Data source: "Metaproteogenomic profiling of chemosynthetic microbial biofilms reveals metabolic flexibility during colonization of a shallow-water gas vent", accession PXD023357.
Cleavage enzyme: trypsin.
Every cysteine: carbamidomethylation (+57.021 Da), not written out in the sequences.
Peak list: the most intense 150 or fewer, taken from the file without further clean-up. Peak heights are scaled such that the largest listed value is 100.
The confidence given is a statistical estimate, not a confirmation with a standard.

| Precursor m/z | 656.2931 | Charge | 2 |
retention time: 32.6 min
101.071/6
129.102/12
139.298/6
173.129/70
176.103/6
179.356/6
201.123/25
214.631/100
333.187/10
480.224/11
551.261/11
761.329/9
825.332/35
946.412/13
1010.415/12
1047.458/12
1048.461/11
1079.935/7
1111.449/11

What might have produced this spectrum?
SITGQCNAM(ox)GTR (confidence 99%)

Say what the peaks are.
333.19 = y3; 480.22 = y4; 551.26 = y5; 825.33 = y7; 1010.42 = y9; 1111.45 = y10; 201.12 = b2; 761.33 = b7; 946.41 = y9-CH4SO; 1047.46 = y10-CH4SO; 173.13 = a2; 101.07 = imm(Q); 1048.46 = y10-CH4SO iso1

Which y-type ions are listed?
y3, y4, y5, y7, y9 and y10.

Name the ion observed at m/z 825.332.
The identity of the m/z 825.332 peak is y7: the last 7 residues (CNAMGTR), charge 1+.

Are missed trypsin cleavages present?
There are none.